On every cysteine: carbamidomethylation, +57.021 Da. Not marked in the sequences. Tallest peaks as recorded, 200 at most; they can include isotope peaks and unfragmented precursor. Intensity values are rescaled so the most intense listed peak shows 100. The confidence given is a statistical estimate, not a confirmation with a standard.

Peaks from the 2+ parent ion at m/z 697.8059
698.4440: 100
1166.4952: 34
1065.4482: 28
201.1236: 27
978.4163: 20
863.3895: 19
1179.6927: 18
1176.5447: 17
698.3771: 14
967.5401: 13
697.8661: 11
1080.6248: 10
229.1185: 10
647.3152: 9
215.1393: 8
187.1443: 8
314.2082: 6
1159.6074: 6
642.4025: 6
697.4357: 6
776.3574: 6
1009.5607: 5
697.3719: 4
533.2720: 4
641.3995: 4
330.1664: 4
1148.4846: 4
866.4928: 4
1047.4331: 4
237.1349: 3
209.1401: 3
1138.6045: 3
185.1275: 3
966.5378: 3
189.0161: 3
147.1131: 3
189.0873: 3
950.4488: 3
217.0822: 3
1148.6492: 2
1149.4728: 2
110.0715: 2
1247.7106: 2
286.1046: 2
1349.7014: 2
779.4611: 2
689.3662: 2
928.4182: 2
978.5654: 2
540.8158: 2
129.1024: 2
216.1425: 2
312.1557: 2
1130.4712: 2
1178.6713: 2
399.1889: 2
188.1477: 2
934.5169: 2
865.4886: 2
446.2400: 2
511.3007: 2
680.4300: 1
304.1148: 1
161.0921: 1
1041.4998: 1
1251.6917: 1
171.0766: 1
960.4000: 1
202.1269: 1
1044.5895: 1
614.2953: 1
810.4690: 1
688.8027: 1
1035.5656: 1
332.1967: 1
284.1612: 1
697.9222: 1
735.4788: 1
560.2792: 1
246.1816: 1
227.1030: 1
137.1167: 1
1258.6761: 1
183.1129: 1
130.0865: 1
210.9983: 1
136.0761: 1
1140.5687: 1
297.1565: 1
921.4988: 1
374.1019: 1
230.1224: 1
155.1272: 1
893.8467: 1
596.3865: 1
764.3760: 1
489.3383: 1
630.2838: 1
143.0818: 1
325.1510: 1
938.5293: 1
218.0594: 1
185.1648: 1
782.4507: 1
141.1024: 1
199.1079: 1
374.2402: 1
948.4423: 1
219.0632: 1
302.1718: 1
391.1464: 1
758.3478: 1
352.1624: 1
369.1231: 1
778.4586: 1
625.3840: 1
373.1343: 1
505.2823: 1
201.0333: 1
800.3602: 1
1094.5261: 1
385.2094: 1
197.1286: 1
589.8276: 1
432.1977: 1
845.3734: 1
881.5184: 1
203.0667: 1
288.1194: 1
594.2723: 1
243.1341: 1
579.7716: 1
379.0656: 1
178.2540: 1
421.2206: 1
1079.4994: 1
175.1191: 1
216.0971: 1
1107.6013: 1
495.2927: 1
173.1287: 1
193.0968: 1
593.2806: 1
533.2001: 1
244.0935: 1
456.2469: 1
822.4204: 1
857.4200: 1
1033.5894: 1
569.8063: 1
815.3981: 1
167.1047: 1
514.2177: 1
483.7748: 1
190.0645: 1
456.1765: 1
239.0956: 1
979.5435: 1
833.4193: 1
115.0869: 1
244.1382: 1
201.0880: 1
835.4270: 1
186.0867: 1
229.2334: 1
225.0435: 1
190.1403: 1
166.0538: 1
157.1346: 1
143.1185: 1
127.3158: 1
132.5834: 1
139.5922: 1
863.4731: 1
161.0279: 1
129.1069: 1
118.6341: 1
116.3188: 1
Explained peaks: 185.1275 -> y1; 332.1967 -> y2; 446.2400 -> y3; 533.2720 -> y4; 647.3152 -> y5; 776.3574 -> y6; 863.3895 -> y7; 432.1977 -> y7^2; 978.4163 -> y8; 1065.4482 -> y9; 1166.4952 -> y10; 229.1185 -> b2; 330.1664 -> b3; 630.2838 -> y5-NH3; 758.3478 -> y6-H2O; 845.3734 -> y7-H2O; 960.4000 -> y8-H2O; 1047.4331 -> y9-H2O; 1148.4846 -> y10-H2O; 1149.4728 -> y10-NH3; 312.1557 -> b3-H2O; 399.1889 -> b4-H2O; 514.2177 -> b5-H2O; 201.1236 -> a2; 302.1718 -> a3; 688.8027 -> p-H2O^2; 161.0921 -> internal TS-CO; 171.0766 -> internal TS-H2O; 187.1443 -> internal IT-CO; 189.0873 -> internal TS; 197.1286 -> internal IT-H2O; 203.0667 -> internal SD; 215.1393 -> internal IT; 216.0971 -> internal EN-CO; 217.0822 -> internal SE; 244.0935 -> internal EN; 286.1046 -> internal TSD-H2O; 304.1148 -> internal TSD; 391.1464 -> internal TSDS; 188.1477 -> internal IT-CO+i; 202.1269 -> a2+i; 216.1425 -> internal IT+i; 230.1224 -> b2+i
Potential peptides:
1. DITSDSENSNFR(+10.01)	99%
Modifications: a heavy SILAC label on R12
Elemental formula: C49[13C]6H85N13[15N]4O25
Cleavages seen: 10 of 11
Protein match: Tumor necrosis factor receptor superfamily member 6 (FAS, P25445)
Position in protein: 317-328
Precursor neutral mass: 1393.597 Da

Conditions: Source organism: Homo sapiens. Experimental condition: strain: Jurkat T cells with heavy-labelled Raji B cells; material: PD-1-OST affinity-purified complexes from cell lysate; extract: Strep-Tactin affinity purification. The sample was digested using trypsin. The instrument in this experiment was Orbitrap Fusion Lumos. Charge deconvolution was applied to those fragments whose charge was readable.